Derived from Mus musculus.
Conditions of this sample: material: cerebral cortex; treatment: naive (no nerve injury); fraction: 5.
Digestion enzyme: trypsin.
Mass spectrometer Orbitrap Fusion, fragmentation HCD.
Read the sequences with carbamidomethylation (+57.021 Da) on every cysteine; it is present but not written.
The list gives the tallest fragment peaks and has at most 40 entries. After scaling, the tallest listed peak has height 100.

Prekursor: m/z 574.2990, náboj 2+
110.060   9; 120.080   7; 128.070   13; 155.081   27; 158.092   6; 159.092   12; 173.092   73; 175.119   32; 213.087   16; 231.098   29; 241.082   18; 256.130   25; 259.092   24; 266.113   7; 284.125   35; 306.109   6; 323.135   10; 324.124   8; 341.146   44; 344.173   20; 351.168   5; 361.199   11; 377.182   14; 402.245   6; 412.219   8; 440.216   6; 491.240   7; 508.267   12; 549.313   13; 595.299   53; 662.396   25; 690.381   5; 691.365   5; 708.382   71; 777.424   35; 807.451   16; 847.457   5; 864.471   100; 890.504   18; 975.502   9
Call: (+26)-EQGVLSFWR (strong, 90%)
PTMs: an acetaldehyde adduct on the N-terminus
Monoisotopic mass: 1146.5822 Da
Precursor error: +1.1 ppm
Explained intensity: 60%
Bond coverage: 7 of 8
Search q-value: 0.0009
Protein match: ADP/ATP translocase 2 (Slc25a5, P51881)
Residues: 64-72
Species: Mus musculus
Observed mass: 1146.583 Da
Peak assignments: immonium F at 120.080 | a1 at 128.070 | y1-NH3 at 158.092 | immonium W at 159.092 | y1 at 175.119 | a2 at 256.130 | b2-H2O at 266.113 | b2 at 284.125 | b3-H2O at 323.135 | b3 at 341.146 | y2-NH3 at 344.173 | y2 at 361.199 | a4 at 412.219 | b4 at 440.216 | y3-NH3 at 491.240 | y3 at 508.267 | y4 at 595.299 | y5 at 708.382 | y6 at 807.451 | y7 at 864.471 | y8-NH3 at 975.502